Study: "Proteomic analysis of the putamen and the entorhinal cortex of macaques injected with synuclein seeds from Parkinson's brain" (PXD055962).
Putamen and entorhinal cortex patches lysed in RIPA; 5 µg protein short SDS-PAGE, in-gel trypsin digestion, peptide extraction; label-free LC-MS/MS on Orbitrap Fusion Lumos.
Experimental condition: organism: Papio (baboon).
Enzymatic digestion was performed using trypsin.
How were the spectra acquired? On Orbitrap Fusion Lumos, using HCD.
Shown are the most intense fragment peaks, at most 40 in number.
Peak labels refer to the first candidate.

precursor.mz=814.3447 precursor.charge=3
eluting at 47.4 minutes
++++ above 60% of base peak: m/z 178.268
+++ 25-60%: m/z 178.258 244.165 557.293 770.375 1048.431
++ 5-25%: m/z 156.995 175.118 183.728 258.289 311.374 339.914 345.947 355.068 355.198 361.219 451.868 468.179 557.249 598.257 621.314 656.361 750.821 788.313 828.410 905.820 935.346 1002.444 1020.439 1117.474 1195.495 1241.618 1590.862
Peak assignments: 557.293 (y5), 1048.431 (b9), 244.165 (y2), 468.179 (b8^2), 935.346 (b8), 1002.444 (y9), 1117.474 (y10), 788.313 (b7), 656.361 (y6), 1020.439 (y17^2), 828.410 (y8), 1195.495 (b10), 598.257 (b10^2), 355.198 (y3-18)
Peptide matches:
  DSAQRDDM[+15.9949]IFEDC[+71.0371]GDVPSEPK | probable
Modified residues: oxidation on M8 and propionamide on C13
Formula: C99H153N27O41S2
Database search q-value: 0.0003
Residues the ladder does not order: D1-Q4, R5-D7, G14-D15, P17-E19, P20-K21